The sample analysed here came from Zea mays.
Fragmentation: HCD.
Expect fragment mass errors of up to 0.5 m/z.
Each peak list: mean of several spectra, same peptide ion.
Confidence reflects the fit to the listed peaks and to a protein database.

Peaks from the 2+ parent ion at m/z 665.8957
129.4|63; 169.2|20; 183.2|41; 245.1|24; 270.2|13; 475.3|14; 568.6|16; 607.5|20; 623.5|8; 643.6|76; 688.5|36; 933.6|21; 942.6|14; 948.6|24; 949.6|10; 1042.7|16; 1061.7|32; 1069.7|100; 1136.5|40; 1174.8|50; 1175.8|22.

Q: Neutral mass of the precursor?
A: Computed: 1329.777 Da. Method: (m/z − 1.00728) × 2.

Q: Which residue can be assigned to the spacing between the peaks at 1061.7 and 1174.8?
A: Here the gap is 113.1, a match for leucine or isoleucine (L/I) with its residue mass of 113.1.

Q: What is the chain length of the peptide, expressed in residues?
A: Its length is 11 residues.

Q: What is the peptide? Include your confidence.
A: RLLLFPVTESR
Confidence in the match: 99%
Next best: none in contention

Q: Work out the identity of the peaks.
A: a1 129.4 | y2-NH3 245.1 | b2 270.2 | y4-NH3 475.3 | b5 643.6 | y6 688.5 | y8 948.6 | y8 13C 949.6 | y9 1061.7 | b9 1069.7 | y10 1174.8 | y10 13C 1175.8